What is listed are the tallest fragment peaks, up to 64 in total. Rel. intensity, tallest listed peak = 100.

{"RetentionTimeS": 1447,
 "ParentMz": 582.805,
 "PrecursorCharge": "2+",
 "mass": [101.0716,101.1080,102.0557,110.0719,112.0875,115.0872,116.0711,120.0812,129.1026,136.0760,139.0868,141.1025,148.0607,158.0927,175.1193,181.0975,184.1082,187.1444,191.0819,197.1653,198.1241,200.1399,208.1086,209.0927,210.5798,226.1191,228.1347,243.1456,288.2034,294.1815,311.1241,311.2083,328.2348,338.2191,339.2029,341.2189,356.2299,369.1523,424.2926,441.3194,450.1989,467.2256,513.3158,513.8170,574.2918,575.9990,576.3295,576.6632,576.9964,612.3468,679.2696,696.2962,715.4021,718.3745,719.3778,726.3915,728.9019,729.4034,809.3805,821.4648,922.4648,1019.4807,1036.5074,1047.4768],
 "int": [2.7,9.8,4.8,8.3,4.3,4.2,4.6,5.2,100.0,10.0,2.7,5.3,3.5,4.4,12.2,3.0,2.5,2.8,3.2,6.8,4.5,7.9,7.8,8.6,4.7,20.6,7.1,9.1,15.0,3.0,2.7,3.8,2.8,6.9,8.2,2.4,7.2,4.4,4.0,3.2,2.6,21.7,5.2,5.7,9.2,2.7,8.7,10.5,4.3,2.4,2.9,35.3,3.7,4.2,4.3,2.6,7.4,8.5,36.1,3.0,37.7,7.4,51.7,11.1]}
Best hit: KNLINDRYE
Conf.: near certain, 99%
Other contenders: none
Chemical formula: C50H81N15O17
Theoretical neutral mass: 1163.5935 Da
Intensity explained: 50%
Cleavages seen: 7 of 8
Observed mass: 1163.595 Da
Residues whose order the peaks leave open: N5-D6
Peak assignments: 148.06 y1; 311.12 y2; 467.23 y3; 696.30 y5; 809.38 y6; 922.46 y7; 1036.51 y8; 243.15 b2; 356.23 b3; 450.20 y3-NH3; 679.27 y5-NH3; 1019.48 y8-NH3; 226.12 b2-NH3; 338.22 b3-H2O; 339.20 b3-NH3; 101.11 a1; 328.23 a3; 574.29 parent-NH3++; 200.14 internal-NL-CO; 228.13 internal-NL; 341.22 internal-NLI; 102.06 imm E; 112.09 imm R-NH3; 136.08 imm Y

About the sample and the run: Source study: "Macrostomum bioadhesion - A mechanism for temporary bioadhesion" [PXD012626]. Species of origin: Macrostomum lignano. The sample: strain: DV1; material: tail tissue; extract: deglycosylated. Cleaved with Lys-N. Precursors were fragmented using HCD; instrument: Q Exactive.